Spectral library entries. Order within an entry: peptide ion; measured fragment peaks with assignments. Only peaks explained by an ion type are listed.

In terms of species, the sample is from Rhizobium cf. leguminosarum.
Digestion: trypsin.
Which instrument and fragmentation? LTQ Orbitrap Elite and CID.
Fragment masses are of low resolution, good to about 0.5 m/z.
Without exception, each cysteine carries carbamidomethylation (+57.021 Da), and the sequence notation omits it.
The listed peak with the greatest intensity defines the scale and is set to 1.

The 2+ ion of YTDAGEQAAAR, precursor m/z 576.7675
(174.8,0.04) = y1
(236.9,0.20) = a2
(246.0,0.11) = y2
(264.9,0.23) = b2
(317.0,0.15) = y3
(362.0,0.10) = b3-H2O
(380.0,0.23) = b3
(388.0,0.18) = y4
(423.0,0.10) = a4
(444.5,0.07) = y9^2+
(451.0,0.24) = b4
(451.9,0.04) = b4 isotope
(495.0,0.09) = y10^2+
(508.0,0.08) = b5
(516.1,0.29) = y5
(517.0,0.06) = y5 isotope
(567.6,0.56) = p-H2O^2+
(619.1,0.06) = b6-H2O
(637.1,0.08) = b6
(645.2,0.20) = y6
(646.1,0.03) = y6 isotope
(702.2,0.82) = y7
(703.2,0.22) = y7 isotope
(765.1,0.06) = b7
(773.3,0.33) = y8
(774.2,0.10) = y8 isotope
(836.1,0.06) = b8
(888.3,1.00) = y9
(889.2,0.33) = y9 isotope
(907.2,0.08) = b9
(978.3,0.05) = b10
(989.3,0.07) = y10
Chance of being right: 99%

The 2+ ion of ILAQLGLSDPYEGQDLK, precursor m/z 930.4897
(426.1,0.10) = b4
(539.2,0.14) = b5
(560.2,0.22) = y5
(596.2,0.18) = b6
(689.2,0.16) = y6
(691.3,0.09) = b7-H2O
(692.4,0.15) = b7-NH3
(709.3,0.34) = b7
(778.4,0.11) = b8-H2O
(781.7,0.15) = y14^2+
(796.4,0.16) = b8
(817.5,0.30) = y15^2+
(911.4,0.44) = b9
(912.5,0.19) = b9 isotope
(949.4,0.97) = y8
(950.4,0.47) = y8 isotope
(1064.4,0.86) = y9
(1065.4,0.47) = y9 isotope
(1151.5,0.97) = y10
(1152.5,0.68) = y10 isotope
(1264.5,0.33) = y11
(1265.5,0.23) = y11 isotope
(1300.6,0.19) = b12
(1321.6,1.00) = y12
(1322.5,0.69) = y12 isotope
(1434.7,0.38) = y13
(1435.6,0.18) = y13 isotope
(1485.7,0.09) = b14
Chance of being right: 99%

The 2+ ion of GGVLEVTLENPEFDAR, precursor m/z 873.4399
(555.2,0.13) = b6
(734.2,0.68) = y6
(751.3,0.32) = b8-H2O
(767.0,0.13) = y13^2+
(769.3,0.23) = b8
(848.3,1.00) = y7
(880.5,0.16) = b9-H2O
(898.4,0.31) = b9
(977.4,0.73) = y8
(1012.4,0.31) = b10
(1090.5,0.35) = y9
(1191.5,0.53) = y10
(1290.6,0.23) = y11
Chance of being right: 99%

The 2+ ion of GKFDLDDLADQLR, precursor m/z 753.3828
(333.0,0.15) = b3
(416.0,0.46) = y3
(448.1,0.26) = b4
(531.2,0.50) = y4
(561.1,0.28) = b5
(587.0,0.27) = y10^2+
(602.2,0.53) = y5
(658.2,0.23) = b6-H2O
(676.2,0.48) = b6
(715.3,0.60) = y6
(716.2,0.17) = y6 isotope
(744.4,0.51) = p-H2O^2+
(791.2,0.35) = b7
(830.3,0.87) = y7
(831.2,0.20) = y7 isotope
(904.3,0.27) = b8
(945.4,1.00) = y8
(946.4,0.31) = y8 isotope
(975.4,0.22) = b9
(1058.4,0.50) = y9
(1059.4,0.23) = y9 isotope
(1090.4,0.41) = b10
(1173.5,0.59) = y10
(1174.5,0.22) = y10 isotope
(1320.5,0.77) = y11
(1321.5,0.39) = y11 isotope
Chance of being right: 99%

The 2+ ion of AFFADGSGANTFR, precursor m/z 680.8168
(218.9,0.15) = b2
(322.0,0.14) = y2
(366.0,0.36) = b3
(423.1,0.16) = y3
(437.0,0.20) = b4
(537.1,0.35) = y4
(552.1,0.33) = b5
(553.1,0.11) = b5 isotope
(562.6,0.28) = y11-H2O^2+
(571.7,0.80) = y11^2+
(608.2,0.23) = y5
(609.2,0.14) = b6
(645.2,0.11) = y12^2+
(665.2,0.71) = y6
(666.1,0.13) = y6 isotope
(671.7,1.00) = p-H2O^2+
(696.1,0.12) = b7
(752.3,0.28) = y7
(753.2,0.15) = b8
(809.2,0.73) = y8
(810.3,0.21) = y8 isotope
(824.2,0.14) = b9
(924.3,0.67) = y9
(925.2,0.25) = y9 isotope
(995.4,0.48) = y10
(996.3,0.29) = y10 isotope
(1142.3,0.22) = y11
(1143.4,0.13) = y11 isotope
Chance of being right: 99%